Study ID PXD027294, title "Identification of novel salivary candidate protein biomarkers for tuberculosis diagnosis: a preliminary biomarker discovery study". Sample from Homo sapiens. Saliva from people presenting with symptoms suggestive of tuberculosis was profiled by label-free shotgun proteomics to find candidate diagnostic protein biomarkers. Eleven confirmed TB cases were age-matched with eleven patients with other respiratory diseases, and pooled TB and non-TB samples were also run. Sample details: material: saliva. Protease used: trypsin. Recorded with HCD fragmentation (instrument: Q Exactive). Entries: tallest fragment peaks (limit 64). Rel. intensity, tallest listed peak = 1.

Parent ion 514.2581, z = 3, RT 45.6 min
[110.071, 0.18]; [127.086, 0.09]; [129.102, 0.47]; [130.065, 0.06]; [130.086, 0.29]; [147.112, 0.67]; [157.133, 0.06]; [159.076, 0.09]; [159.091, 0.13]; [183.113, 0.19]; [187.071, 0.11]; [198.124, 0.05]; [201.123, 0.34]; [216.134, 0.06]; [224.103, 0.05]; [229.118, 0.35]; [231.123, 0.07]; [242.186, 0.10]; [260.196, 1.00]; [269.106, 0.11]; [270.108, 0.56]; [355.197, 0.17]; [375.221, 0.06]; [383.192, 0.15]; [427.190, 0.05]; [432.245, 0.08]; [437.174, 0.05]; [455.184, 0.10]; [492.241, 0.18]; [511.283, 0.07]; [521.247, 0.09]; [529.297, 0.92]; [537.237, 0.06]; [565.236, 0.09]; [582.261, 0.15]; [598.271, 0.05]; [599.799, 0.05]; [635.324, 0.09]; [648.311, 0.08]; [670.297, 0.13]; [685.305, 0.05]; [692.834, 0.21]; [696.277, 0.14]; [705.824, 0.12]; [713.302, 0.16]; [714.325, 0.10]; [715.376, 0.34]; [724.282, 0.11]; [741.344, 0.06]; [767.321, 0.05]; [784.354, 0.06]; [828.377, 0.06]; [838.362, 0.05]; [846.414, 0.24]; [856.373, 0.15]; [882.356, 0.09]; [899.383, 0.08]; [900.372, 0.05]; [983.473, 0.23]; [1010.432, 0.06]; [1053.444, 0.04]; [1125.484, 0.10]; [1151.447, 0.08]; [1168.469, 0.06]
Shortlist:
1. (carb)-LDASKHMWPGDIK	35%
2. (carb)-IDASKHMWPGDIK	35%
3. LDASK(carb)HMWPGDIK	15%
Observed mass: 1539.752 Da
Fragment annotation for the first candidate: imm. H at 110.071, a1 at 129.102, y1-NH3 at 130.086, y1 at 147.112, internal AS at 159.076, imm. W at 159.091, internal DA at 187.071, internal SK-H2O at 198.124, internal DI-CO at 201.123, internal SK at 216.134, internal DI at 229.118, y2-H2O at 242.186, y2 at 260.196, internal HM at 269.106, internal PGD at 270.108, y3 at 375.221, internal PGDI at 383.192, y4 at 432.245, internal HMW at 455.184, y8++ at 492.241, y5-H2O at 511.283, y5 at 529.297, y10++ at 599.799, y11++ at 635.324, y12++ at 692.834, y6 at 715.376, y7 at 846.414, y8 at 983.473